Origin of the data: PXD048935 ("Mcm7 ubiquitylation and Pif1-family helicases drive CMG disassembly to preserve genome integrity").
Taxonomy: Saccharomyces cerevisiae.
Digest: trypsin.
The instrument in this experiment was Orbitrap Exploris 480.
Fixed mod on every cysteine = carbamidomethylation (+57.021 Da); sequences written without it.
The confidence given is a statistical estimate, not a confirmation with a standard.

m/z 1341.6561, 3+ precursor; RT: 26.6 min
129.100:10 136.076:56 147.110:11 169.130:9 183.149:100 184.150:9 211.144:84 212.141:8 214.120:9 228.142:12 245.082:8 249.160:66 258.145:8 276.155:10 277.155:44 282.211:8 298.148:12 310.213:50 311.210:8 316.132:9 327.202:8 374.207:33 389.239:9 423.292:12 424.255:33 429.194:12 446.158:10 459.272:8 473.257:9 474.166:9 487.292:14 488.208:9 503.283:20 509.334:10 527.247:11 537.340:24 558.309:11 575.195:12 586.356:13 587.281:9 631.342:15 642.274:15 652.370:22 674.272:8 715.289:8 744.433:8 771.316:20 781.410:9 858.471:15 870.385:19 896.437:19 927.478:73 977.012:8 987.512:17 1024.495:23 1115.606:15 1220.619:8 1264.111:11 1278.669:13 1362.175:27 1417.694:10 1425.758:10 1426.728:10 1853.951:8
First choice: LYPIVNLDEDQPVTNDDEVPSMLFYKENLQNLEK
How sure: 0.99
Mods: none
Formula: C179H276N42O61S
Monoisotopic mass: 4021.9507 Da
Matched intensity: 73%
Cleavages seen: 18 of 33
Protein: Protein DIA2 (DIA2, Q08496)
Species: Saccharomyces cerevisiae
Residues the ladder does not order: L1-Y2, N6-Q11, P12-V13, T14-E18, P20-F24
Interpreted peaks:
129.100 10 ?
136.076 56 immonium Y
147.110 11 y1
169.130 9 ?
183.149 100 int. PI-CO
184.150 9 ?
211.144 84 int. PI
212.141 8 ?
214.120 9 int. VN
228.142 12 ?
245.082 8 ?
249.160 66 a2
258.145 8 y2-H2O
276.155 10 y2
277.155 44 b2
282.211 8 ?
298.148 12 ?
310.213 50 int. PIV
311.210 8 ?
316.132 9 int. PSM
327.202 8 int. IVN
374.207 33 b3
389.239 9 y3
423.292 12 ?
424.255 33 int. PIVN
429.194 12 ?
446.158 10 ?
459.272 8 ?
473.257 9 ?
474.166 9 ?
487.292 14 b4
488.208 9 ?
503.283 20 y4
509.334 10 ?
527.247 11 int. PVTND
537.340 24 int. PIVNL
558.309 11 y9^2+
575.195 12 ?
586.356 13 b5
587.281 9 ?
631.342 15 y5
642.274 15 int. PVTNDD
652.370 22 int. PIVNLD
674.272 8 ?
715.289 8 ?
744.433 8 y6
771.316 20 ?
781.410 9 ?
858.471 15 y7
870.385 19 ?
896.437 19 ?
927.478 73 y15^2+
977.012 8 y16^2+
987.512 17 y8
1024.495 23 ?
1115.606 15 y9
1220.619 8 ?
1264.111 11 y21^2+
1278.669 13 y10
1362.175 27 y23^2+
1417.694 10 y24-NH3^2+
1425.758 10 ?
1426.728 10 ?
1853.951 8 y15